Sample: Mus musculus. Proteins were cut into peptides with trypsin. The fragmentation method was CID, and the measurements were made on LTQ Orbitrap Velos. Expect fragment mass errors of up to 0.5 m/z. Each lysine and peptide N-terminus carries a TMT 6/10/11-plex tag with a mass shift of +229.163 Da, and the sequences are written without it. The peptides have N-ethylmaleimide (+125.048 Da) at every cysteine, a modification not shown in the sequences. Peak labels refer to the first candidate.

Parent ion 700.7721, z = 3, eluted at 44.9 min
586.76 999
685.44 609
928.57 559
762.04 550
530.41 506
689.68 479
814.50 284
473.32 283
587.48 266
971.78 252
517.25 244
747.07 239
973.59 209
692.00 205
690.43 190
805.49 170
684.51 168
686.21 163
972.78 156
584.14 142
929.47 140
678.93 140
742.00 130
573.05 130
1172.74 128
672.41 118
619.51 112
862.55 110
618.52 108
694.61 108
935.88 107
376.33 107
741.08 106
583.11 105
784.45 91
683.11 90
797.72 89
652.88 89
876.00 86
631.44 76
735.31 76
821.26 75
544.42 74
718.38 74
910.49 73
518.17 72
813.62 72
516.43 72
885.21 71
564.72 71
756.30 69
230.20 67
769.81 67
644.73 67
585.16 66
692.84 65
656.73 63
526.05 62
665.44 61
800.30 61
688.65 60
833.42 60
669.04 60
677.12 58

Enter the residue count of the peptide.
Length: 13 residues.

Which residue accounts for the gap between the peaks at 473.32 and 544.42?
That is a gap of 71.10, so it matches alanine (A) (residue mass 71.04).

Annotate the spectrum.
y(1) = 376.33, y(2) = 473.32, y(3) = 544.42, y(4) = 631.44, y(5) = 718.38, y(7) = 928.57, y(11) 2+ = 821.26, b(5) 2+ = 530.41, b(6) = 1172.74, b(6) 2+ = 586.76, b(8) 2+ = 692.00, b(9) 2+ = 735.31, b(8)-H2O 2+ = 683.11, b(11)-H2O 2+ = 805.49, b(11) 2+ or y(6)-NH3 = 814.50, y(7) iso1 = 929.47

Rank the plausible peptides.
TELKEIPLSSAPK
How sure: very strong
Other contenders: none

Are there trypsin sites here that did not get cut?
missed=1; after K4.

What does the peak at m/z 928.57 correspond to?
m/z 928.57 represents y(7), namely the last 7 residues (PLSSAPK), charge 1+.

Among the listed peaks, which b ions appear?
b5, b6, b8 and b9.